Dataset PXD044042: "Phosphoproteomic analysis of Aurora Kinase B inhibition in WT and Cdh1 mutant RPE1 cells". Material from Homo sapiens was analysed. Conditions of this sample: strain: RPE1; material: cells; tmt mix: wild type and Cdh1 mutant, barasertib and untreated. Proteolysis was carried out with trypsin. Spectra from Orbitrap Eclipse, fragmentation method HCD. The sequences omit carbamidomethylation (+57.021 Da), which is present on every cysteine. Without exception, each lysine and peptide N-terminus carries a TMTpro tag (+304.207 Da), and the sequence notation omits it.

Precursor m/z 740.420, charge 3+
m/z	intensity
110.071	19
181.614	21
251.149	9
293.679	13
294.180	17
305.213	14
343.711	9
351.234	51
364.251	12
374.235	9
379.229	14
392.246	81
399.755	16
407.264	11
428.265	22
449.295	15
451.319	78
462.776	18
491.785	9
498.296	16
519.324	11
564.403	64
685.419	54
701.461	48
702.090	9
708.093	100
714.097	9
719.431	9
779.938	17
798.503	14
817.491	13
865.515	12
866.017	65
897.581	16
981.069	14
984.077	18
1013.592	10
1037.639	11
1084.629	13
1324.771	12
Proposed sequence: SPPVLGSAAAS(ph)PVHLK
Confidence in the match: near certain, 99%
PTMs: phosphorylation on S11; Formula: C85[13C]14H166N21[15N]4O29P; Monoisotopic mass: 2218.2372 Da; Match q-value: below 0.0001; Species: Homo sapiens; Measured neutral mass: 2218.238 Da
Fragment matches:
* 451.32 = y1
* 564.40 = y2
* 701.46 = y3
* 351.23 = y3++
* 897.58 = y5
* 449.30 = y5++
* 392.25 = b1
* 685.42 = b4
* 798.50 = b5
* 1013.59 = b8
* 1084.63 = b9
* 1037.64 = y7-H3PO4
* 519.32 = y7-H3PO4++
* 865.52 = y15-H3PO4++
* 364.25 = a1
* 251.15 = internal HL
* 294.18 = internal PPV
* 407.26 = internal PPVL
* 110.07 = immonium H
* 305.21 = whole tag